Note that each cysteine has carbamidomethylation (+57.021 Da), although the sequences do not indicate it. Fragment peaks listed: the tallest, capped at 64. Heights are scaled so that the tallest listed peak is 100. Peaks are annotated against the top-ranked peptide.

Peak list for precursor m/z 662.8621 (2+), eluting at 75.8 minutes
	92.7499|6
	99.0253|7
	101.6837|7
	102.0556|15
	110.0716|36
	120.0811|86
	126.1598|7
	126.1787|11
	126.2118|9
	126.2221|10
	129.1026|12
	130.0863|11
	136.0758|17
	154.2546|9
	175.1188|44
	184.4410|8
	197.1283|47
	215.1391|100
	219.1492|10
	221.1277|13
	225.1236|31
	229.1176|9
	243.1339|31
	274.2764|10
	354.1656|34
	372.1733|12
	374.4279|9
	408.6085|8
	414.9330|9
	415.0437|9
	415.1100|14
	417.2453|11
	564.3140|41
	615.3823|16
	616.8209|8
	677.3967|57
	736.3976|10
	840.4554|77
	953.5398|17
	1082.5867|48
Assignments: y1 175.1188, y3 417.2453, y4 564.3140, y6 840.4554, y7 953.5398, y8 1082.5867, b2 243.1339, b3 372.1733, b2-H2O 225.1236, b3-H2O 354.1656, a1 102.0556, a2 215.1391, immonium F 120.0811, immonium Y 136.0758
Sequence: EIELLYFLER
Reliability: 90%
Next best: EIELYLFLER - 10%
The peaks leave doubt about the order of one residue pair.
Formula: C63H97N13O18
Theoretical neutral mass: 1323.7075 Da
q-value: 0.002
Species: Drosophila melanogaster

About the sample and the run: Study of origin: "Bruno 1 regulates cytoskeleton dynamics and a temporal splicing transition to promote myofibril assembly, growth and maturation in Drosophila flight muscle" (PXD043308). Taxon: Drosophila melanogaster. Sample conditions: material: flight muscle. Cleaved with trypsin. Fragmentation by HCD; spectra measured on Q Exactive HF.